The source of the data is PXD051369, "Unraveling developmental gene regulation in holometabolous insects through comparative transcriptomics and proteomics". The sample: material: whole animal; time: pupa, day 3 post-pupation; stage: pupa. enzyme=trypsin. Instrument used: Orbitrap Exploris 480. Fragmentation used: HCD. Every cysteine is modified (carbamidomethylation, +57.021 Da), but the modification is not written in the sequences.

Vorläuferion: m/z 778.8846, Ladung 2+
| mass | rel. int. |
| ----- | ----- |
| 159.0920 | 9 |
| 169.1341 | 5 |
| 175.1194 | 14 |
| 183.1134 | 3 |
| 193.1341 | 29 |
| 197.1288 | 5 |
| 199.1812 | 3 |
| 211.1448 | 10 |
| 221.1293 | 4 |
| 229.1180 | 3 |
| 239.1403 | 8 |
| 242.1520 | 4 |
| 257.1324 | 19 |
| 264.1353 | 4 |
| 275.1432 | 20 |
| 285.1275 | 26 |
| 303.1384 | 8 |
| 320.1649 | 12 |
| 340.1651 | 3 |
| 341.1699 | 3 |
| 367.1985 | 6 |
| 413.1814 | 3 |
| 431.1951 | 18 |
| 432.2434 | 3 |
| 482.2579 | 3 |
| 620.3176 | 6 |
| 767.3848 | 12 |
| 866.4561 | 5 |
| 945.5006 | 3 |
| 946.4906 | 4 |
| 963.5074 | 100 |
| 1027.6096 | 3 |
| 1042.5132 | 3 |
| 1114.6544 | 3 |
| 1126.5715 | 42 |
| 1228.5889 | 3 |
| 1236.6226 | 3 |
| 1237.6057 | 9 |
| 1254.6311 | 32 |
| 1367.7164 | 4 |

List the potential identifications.
(ac)-M(ox)IQYPVFSTWAR
Confidence in the match: 90%

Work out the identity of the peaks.
y8 at 963.5074, y9 at 1126.5715, y10 at 1254.6311, b2-H2O at 285.1275, a2 at 275.1432, b3 at 431.1951, y1 at 175.1194, y6 at 767.3848, y10-NH3 at 1237.6057, immonium W at 159.0920, b2 at 303.1384, b2-CH4SO at 239.1403, y5 at 620.3176, b3-CH4SO at 367.1985, y7 at 866.4561, PV internal at 197.1288, PV-CO internal at 169.1341, y11 at 1367.7164, IQ internal at 242.1520, y10-H2O at 1236.6226, y8-H2O at 945.5006, y8 2+ at 482.2579

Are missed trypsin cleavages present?
Zero.

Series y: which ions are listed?
y1, y5, y6, y7, y8, y9, y10 and y11.

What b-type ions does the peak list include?
b2 and b3.